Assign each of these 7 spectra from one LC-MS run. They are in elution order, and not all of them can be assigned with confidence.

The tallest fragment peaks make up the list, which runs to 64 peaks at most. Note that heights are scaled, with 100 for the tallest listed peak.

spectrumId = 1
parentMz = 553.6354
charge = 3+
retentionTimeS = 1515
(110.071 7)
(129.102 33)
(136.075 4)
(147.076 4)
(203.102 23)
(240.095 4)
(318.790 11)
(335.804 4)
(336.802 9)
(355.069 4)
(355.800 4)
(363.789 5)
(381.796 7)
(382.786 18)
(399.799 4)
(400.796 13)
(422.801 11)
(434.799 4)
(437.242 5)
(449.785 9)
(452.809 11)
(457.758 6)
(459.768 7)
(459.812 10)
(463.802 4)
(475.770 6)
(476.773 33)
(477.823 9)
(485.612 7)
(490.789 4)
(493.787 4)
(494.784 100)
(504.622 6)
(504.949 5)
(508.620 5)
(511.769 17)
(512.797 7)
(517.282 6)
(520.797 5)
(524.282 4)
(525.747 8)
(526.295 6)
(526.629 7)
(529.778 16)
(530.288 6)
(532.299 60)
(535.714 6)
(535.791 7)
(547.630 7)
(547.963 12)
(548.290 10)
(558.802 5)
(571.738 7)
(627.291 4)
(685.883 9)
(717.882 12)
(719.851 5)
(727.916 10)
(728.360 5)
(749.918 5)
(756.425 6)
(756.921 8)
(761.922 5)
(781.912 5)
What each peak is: 532.299 = prec-64^3+, 547.963 = prec-17^3+, 727.916 = y13^2+, 756.921 = y14^2+ isotope, 485.612 = y13^3+, 547.630 = prec-18^3+, 756.425 = y14^2+, 504.622 = y14^3+, 437.242 = y8^2+, 558.802 = y10^2+, 147.076 = y2
Plausible peptides:
1) M(ox)GPLKKDRIAKEEGA: good

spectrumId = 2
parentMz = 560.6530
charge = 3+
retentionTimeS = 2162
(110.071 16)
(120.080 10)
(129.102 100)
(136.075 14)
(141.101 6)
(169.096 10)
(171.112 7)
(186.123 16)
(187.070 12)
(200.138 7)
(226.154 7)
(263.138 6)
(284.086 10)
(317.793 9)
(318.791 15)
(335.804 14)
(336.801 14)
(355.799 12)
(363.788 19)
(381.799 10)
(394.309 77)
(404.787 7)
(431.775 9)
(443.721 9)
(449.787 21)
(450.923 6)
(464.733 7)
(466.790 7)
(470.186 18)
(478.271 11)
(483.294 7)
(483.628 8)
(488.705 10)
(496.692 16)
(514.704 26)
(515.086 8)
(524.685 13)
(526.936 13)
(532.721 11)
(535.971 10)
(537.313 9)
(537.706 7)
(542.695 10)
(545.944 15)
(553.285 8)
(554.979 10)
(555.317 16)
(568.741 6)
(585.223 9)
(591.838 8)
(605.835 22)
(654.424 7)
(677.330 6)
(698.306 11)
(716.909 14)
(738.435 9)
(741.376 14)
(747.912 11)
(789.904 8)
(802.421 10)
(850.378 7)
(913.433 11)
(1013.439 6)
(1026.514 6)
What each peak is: 110.071 = imm. H, 186.123 = b2, 555.317 = prec-17^3+ isotope, 187.070 = y2-18, 747.912 = y13^2+, 913.433 = y8, 698.306 = y6, 169.096 = b2-17, 554.979 = prec-17^3+, 585.223 = y5, 738.435 = b13^2+, 654.424 = b6, 1026.514 = y9
Plausible peptides:
1) GKNIKIISKIENHEG: good

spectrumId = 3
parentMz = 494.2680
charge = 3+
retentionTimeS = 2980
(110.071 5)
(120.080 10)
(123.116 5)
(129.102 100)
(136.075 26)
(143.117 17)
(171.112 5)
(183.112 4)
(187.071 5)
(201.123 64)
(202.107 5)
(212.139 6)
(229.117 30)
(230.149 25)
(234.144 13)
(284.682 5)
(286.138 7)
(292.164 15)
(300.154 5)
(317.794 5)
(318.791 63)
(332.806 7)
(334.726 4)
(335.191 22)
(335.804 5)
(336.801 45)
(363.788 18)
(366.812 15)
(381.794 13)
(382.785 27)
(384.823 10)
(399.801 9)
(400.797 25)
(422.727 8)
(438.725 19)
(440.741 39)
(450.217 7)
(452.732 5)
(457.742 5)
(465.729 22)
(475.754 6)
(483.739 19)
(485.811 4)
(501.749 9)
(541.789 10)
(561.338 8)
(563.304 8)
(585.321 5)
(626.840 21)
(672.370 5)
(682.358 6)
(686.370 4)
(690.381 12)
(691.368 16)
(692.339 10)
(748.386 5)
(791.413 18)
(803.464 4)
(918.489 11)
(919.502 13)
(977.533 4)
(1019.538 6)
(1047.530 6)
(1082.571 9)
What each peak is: 201.123 = a2, 229.117 = b2, 136.075 = imm. Y, 335.191 = y3, 626.840 = y11^2+, 791.413 = y7, 691.368 = y12^2+, 919.502 = y8, 234.144 = y2, 690.381 = b6, 918.489 = b8, 692.339 = y6, 541.789 = y9^2+, 1082.571 = y9, 563.304 = y5, 286.138 = b3, 450.217 = y4, 682.358 = y12-18^2+, 672.370 = b6-18, 300.154 = internal-EGI
Plausible peptides:
1) VEGIYKVEIDTKS: fair
2) VEGLYKVELDTKS: speculative

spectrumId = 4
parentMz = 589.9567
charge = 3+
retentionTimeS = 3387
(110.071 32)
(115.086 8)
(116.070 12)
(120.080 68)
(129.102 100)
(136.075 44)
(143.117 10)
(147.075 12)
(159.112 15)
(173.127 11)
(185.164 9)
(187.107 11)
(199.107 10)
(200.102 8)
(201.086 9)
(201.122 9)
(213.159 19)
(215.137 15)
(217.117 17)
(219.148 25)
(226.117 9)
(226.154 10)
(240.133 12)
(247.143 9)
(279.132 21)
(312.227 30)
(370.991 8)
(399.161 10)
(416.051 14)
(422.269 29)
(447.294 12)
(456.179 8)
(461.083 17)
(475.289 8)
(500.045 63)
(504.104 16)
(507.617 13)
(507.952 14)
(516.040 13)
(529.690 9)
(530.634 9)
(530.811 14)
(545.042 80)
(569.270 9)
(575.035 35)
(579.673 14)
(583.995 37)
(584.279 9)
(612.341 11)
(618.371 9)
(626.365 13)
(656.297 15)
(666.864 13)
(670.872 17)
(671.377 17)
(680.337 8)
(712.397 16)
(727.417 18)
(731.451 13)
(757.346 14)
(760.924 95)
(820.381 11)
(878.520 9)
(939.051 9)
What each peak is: 120.080 = imm. F, 136.075 = imm. Y, 110.071 = imm. H, 656.297 = y6, 757.346 = y7, 820.381 = y14^2+, 399.161 = y3, 569.270 = y5, 584.279 = prec-17^3+, 456.179 = y4
Plausible peptides:
1) KTDFYKDLTSLGHNE: good

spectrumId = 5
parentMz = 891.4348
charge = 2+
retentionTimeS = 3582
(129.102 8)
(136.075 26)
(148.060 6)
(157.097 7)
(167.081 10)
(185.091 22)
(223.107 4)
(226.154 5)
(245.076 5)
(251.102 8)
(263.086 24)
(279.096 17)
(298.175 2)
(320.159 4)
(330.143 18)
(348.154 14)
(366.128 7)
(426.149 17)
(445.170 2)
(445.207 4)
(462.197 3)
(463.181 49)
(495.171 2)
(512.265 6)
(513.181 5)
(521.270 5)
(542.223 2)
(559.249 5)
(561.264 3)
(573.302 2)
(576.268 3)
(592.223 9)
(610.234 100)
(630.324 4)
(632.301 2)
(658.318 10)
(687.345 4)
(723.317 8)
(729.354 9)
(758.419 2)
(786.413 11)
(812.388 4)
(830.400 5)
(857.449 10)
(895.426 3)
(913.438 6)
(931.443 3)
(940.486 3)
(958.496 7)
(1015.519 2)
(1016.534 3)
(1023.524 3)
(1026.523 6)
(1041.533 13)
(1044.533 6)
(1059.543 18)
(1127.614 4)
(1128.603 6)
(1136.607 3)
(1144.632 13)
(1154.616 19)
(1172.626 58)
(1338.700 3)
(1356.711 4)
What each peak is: 610.234 = y5, 1172.626 = b11, 463.181 = internal-PSYD, 136.075 = imm. Y, 263.086 = y2, 185.091 = internal-PS, 1154.616 = b11-18, 1059.543 = b10, 330.143 = internal-PSY-18, 426.149 = y3, 279.096 = internal-YD, 348.154 = internal-PSY, 1041.533 = b10-18, 1144.632 = a11, 786.413 = b7, 658.318 = internal-PPSYNV, 857.449 = b8, 167.081 = internal-PS-18, 592.223 = y5-18, 723.317 = y6, 251.102 = internal-SY, 958.496 = b9, 366.128 = internal-SYD, 157.097 = internal-PS-28, 148.060 = y1, 513.181 = y4, 559.249 = internal-PPSYN, 521.270 = b10-18^2+, 226.154 = b2, 245.076 = y2-18, 1356.711 = b13, 223.107 = internal-SY-28, 687.345 = b6, 445.207 = internal-PPSY, 1338.700 = b13-18, 940.486 = b9-18, 561.264 = internal-PSYNV, 462.197 = internal-PSYN, 758.419 = a7, 573.302 = b5, 632.301 = internal-PSYNVA, 298.175 = internal-LPS, 495.171 = y4-18
Plausible peptides:
1) KPPSYNVATTLPSYDE: firm

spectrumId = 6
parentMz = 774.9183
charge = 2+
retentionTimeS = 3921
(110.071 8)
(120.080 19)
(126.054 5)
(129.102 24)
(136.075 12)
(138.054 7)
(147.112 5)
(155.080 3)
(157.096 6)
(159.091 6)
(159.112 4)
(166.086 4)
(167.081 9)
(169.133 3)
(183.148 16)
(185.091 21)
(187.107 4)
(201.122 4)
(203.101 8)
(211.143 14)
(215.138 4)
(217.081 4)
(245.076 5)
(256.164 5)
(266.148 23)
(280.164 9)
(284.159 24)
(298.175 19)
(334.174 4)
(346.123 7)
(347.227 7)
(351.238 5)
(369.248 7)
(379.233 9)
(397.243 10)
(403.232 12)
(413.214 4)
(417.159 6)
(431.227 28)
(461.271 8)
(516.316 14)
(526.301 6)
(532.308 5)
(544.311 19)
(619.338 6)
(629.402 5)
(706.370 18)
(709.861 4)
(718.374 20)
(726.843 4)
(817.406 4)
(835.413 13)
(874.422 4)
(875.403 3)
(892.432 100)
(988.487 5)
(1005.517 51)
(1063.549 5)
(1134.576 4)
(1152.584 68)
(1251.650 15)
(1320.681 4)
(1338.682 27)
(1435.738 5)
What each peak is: 892.432 = y9, 1152.584 = y11, 1005.517 = y10, 431.227 = internal-PSVF, 1338.682 = y13, 284.159 = internal-PSV, 129.102 = y1-18, 266.148 = internal-PSV-18, 185.091 = internal-PS, 718.374 = y14^2+, 120.080 = imm. F, 544.311 = b5, 298.175 = b3, 706.370 = y7, 183.148 = a2, 1251.650 = y12, 211.143 = b2, 516.316 = a5, 835.413 = y8, 397.243 = b4, 379.233 = b4-18, 167.081 = internal-PS-18, 280.164 = b3-18, 461.271 = y4, 369.248 = a4, 347.227 = y3, 619.338 = y6, 526.301 = b5-18, 157.096 = internal-PS-28, 532.308 = y5, 147.112 = y1, 1435.738 = y14, 988.487 = y10-17, 874.422 = y9-18, 334.174 = internal-SVF, 187.107 = internal-SV, 709.861 = y14-17^2+, 217.081 = internal-ES, 1134.576 = y11-18, 817.406 = y8-18, 159.112 = internal-SV-28, 1320.681 = y13-18, 201.122 = internal-SL, 875.403 = y9-17
Plausible peptides:
1) IPSVFIGESSANSLK: firm

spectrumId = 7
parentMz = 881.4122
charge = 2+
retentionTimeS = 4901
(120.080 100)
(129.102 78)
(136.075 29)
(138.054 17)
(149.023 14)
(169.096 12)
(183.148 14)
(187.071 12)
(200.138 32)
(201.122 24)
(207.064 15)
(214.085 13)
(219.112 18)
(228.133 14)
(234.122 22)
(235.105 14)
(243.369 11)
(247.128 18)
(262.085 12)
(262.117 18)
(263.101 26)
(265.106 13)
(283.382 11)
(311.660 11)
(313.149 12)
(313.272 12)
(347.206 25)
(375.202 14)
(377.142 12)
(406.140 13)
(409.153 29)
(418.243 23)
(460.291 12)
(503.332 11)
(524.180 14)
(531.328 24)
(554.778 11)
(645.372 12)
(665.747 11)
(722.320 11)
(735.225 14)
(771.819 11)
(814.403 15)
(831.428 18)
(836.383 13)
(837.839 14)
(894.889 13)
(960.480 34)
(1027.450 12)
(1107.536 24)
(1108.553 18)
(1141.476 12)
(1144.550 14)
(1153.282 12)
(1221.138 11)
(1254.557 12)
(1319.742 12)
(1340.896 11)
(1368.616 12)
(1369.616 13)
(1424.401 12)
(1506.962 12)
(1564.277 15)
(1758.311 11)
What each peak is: 120.080 = imm. F, 960.480 = b9, 200.138 = b2, 409.153 = internal-FM(ox)N, 347.206 = b3, 531.328 = b5, 1107.536 = b10, 418.243 = b4, 831.428 = b8, 247.128 = y2, 814.403 = b8-17, 524.180 = internal-M(ox)NFD, 1369.616 = b12 isotope, 1254.557 = b11, 460.291 = internal-KFAL, 377.142 = internal-NFD, 645.372 = b6, 1368.616 = b12, 503.332 = a5
Plausible peptides:
1) AKFALNGEEFM(ox)NFDL: firm

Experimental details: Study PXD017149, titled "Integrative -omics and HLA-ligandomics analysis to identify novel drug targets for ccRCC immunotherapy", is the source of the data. The specimen is from Homo sapiens. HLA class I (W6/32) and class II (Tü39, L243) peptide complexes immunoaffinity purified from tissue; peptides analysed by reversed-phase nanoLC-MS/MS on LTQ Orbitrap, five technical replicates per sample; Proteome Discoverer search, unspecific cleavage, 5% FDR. Sample preparation did not include digestion with a protease. Spectra were acquired by HCD fragmentation; the instrument was LTQ Orbitrap.